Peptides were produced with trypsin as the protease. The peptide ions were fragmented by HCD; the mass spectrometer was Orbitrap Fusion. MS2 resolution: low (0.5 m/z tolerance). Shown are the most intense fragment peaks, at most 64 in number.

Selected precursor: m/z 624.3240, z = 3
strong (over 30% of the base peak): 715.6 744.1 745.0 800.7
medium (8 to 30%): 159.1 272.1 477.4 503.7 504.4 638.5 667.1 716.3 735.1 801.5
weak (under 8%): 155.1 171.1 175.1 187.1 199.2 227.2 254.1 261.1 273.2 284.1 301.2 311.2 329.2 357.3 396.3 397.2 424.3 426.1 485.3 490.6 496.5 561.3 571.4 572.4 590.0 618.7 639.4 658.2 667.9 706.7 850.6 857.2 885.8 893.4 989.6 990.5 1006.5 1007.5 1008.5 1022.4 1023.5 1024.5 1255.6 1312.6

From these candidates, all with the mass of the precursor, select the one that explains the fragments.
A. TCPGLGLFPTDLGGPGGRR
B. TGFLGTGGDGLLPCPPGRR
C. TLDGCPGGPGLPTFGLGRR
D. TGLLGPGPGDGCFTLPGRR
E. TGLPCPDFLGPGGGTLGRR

D.

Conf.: almost certain, 99%
Peak identities:
175.1  y1 +R
485.3  y4 +PGR
1006.5  y9
503.7  y9^2
590.0  y11^2 +GD
638.5  y12^2 +P
667.1  y13^2 +G
715.6  y14^2 +P
477.4  y14^3
744.1  y15^2 +G
800.7  y16^2 +L
857.2  y17^2 +L
159.1  b2 +TG
272.1  b3 +L
735.1  y15-H2O^2
254.1  b3-H2O
357.3  a4